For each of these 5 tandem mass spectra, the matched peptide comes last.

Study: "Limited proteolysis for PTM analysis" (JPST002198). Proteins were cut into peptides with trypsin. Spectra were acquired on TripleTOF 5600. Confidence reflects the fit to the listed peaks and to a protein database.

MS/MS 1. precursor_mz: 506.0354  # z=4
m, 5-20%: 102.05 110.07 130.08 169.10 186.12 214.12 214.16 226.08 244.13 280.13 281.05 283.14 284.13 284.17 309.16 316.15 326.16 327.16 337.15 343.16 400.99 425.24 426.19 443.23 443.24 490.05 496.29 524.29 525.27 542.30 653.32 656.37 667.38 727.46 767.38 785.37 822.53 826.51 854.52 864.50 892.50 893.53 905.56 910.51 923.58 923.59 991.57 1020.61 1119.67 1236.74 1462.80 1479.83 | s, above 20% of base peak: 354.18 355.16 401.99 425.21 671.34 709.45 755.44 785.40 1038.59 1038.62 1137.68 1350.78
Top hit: QATAAVENVVDTIVRAVHK
Confidence in the match: very strong
Modifications: none; Explained intensity: 57%; Cleavages seen: 10 of 18; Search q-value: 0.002
Fragment ions: 1137.68: y10; 1350.78: y12; 425.21: b5-H2O; 1038.62: y9; 355.16: b4-NH3; 671.34: b7; 354.18: b4-H2O; 709.45: y6; 542.30: b6; 923.58: y8; 443.23: b5; 1236.74: y11; 1479.83: y13; 524.29: b6-H2O; 214.12: int(NV); 653.32: b7-H2O; 110.07: imm(H); 284.17: y2; 283.14: b3-H2O; 1462.80: y13-NH3; 284.13: b3-NH3; 1119.67: y10-H2O; 316.15: int(VDT); 667.38: y12-NH3++; 1020.61: y9-H2O; 343.16: int(VEN); 186.12: int(NV-CO); 822.53: y7; 525.27: b6-NH3; 130.08: y1-NH3; 905.56: y8-H2O; 767.38: b8-H2O

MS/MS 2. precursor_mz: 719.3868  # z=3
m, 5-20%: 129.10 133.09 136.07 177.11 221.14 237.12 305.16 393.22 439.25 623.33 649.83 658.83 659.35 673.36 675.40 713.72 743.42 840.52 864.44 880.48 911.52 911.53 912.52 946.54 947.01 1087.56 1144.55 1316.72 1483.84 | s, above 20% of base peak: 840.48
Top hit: YTGITHPGLFGTAPSPDLLAK
Confidence in the match: strong
Modifications: none; Explained intensity: 62%; Cleavages seen: 5 of 20; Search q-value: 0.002; Organism: Mycolicibacterium smegmatis
Fragment ions: 840.48: y8; 658.83: b13++; 713.72: precursor-NH3+++; 623.33: b12++; 743.42: y7; 1087.56: b10; 649.83: b13-H2O++; 237.12: a2; 912.52: y9 13C; 129.10: y1-H2O; 136.07: imm(Y); 911.52: y9; 1483.84: y15

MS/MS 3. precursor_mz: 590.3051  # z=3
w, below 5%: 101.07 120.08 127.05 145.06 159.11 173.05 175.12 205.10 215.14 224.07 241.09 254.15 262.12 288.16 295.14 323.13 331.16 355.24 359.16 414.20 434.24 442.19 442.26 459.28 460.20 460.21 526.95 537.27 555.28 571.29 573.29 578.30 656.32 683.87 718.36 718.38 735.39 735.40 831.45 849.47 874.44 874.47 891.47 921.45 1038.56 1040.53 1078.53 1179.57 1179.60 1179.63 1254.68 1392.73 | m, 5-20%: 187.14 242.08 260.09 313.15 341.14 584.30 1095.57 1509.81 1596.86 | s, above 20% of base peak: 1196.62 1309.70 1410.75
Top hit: GDSVTITGFGVFEQRR
Confidence in the match: very strong
Modifications: none; Explained intensity: 81%; Cleavages seen: 11 of 15; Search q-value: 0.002
Fragment ions: 1410.75: y12; 1196.62: y10; 1309.70: y11; 1596.86: y14; 1509.81: y13; 341.14: b4-H2O; 1095.57: y9; 584.30: precursor-H2O+++; 260.09: b3; 242.08: b3-H2O; 187.14: int(TI-CO); 1078.53: y9-NH3; 173.05: b2; 442.19: b5-H2O; 120.08: imm(F); 175.12: y1; 359.16: b4; 874.44: y7-NH3; 331.16: a4; 459.28: y3; 1392.73: y12-H2O; 718.36: y5-NH3; 460.20: b5; 215.14: int(TI); 573.29: b6; 555.28: b6-H2O; 1038.56: y8; 442.26: y3-NH3; 656.32: b7-H2O; 101.07: imm(Q); 571.29: y4-NH3; 1179.60: y10-NH3; 735.39: y5; 891.47: y7; 145.06: a2; 205.10: int(GF); 288.16: int(SVT)

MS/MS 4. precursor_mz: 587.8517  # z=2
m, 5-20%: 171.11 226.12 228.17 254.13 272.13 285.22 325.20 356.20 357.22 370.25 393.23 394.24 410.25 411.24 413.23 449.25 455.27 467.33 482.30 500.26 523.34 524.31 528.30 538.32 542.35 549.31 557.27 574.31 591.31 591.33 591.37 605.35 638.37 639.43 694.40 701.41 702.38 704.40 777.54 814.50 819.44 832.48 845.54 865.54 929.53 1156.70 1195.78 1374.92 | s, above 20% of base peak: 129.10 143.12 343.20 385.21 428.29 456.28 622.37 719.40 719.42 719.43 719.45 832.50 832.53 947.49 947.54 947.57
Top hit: VKDLPGVRYK
Confidence in the match: very strong
Modifications: none; Explained intensity: 34%; Cleavages seen: 6 of 9; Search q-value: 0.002
Fragment ions: 947.54: y8; 129.10: y1-H2O; 719.42: y6; 343.20: b3; 832.50: y7; 456.28: b4; 622.37: y5; 428.29: a4; 538.32: y9++; 449.25: y3-NH3; 702.38: y6-NH3; 228.17: b2; 410.25: int(PGVR); 929.53: y8-H2O; 865.54: b8; 605.35: y5-NH3

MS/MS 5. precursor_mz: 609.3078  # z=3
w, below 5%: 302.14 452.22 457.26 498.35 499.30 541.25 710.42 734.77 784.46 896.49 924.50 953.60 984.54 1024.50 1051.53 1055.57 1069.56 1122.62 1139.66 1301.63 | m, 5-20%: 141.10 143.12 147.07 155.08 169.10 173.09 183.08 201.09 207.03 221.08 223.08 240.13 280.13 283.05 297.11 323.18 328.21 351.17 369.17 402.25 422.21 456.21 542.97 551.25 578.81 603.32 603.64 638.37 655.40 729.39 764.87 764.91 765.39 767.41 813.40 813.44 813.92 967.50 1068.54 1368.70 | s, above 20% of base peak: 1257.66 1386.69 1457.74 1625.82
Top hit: EAPAAETATAEEPRGGLR
Confidence in the match: very strong
Modifications: none; Explained intensity: 67%; Cleavages seen: 9 of 17; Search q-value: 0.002; Organism: Mycobacterium tuberculosis
Fragment ions: 1625.82: y16; 1386.69: y13; 1257.66: y12; 1457.74: y14; 280.13: b3-H2O; 328.21: y6++; 141.10: int(AP-CO); 578.81: y11++; 638.37: y6-NH3; 369.17: b4; 169.10: int(AP); 201.09: b2; 351.17: b4-H2O; 173.09: a2; 422.21: b5-H2O; 967.50: y9-NH3; 813.40: y16++; 240.13: int(APA); 1368.70: y13-H2O; 551.25: b6-H2O; 402.25: y4; 603.64: precursor-NH3+++; 1068.54: y10-NH3; 655.40: y6; 183.08: b2-H2O; 767.41: y7-NH3; 784.46: y7; 457.26: y8++